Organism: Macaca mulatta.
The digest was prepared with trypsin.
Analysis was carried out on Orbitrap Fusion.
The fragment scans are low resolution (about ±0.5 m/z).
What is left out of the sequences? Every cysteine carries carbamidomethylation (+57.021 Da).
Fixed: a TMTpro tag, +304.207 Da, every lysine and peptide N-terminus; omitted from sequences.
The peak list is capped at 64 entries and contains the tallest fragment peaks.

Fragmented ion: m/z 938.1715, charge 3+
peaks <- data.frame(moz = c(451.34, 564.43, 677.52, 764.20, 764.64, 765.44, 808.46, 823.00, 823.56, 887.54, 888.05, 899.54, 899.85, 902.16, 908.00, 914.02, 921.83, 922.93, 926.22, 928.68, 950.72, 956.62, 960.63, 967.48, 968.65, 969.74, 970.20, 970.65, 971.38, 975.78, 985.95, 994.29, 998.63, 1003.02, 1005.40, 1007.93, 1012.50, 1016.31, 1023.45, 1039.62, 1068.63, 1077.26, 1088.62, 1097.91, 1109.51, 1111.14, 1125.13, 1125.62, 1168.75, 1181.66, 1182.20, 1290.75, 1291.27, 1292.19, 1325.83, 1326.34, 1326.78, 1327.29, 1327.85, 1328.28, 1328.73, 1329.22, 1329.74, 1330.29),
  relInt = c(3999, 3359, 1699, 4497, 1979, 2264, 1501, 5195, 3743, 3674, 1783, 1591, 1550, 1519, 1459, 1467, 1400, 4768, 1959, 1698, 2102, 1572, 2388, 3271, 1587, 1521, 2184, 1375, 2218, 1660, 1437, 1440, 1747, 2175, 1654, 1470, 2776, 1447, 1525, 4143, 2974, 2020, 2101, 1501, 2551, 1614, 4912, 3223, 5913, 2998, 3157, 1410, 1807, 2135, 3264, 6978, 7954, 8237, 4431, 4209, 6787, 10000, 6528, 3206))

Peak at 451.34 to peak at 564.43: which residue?
The step is 113.09; leucine or isoleucine (L/I) has residue mass 113.08 and matches it.

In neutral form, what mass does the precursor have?
The calculation (m/z − 1.00728) × 3 returns 2811.493 Da.

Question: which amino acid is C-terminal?
Lysine (K).

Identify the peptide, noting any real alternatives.
GFGACTAQKDEACMLLK
Reliability: very strong

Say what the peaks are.
451.34 (y(1)), 564.43 (y(2)), 677.52 (y(3)), 808.46 (y(4)), 823.00 (b(10) 2+), 887.54 (b(11) 2+), 922.93 (b(12) 2+ or y(10) 2+), 1003.02 (b(13) 2+), 1039.62 (y(6)), 1068.63 (b(14) 2+), 1088.62 (y(13) 2+), 1125.13 (b(15) 2+), 1168.75 (y(7)), 1181.66 (b(16) 2+)

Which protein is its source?
Prostate and testis expressed 3 (PATE3, A0A5F8A9N5), residues 38 to 54 (not unique: other genes encoding it, 1).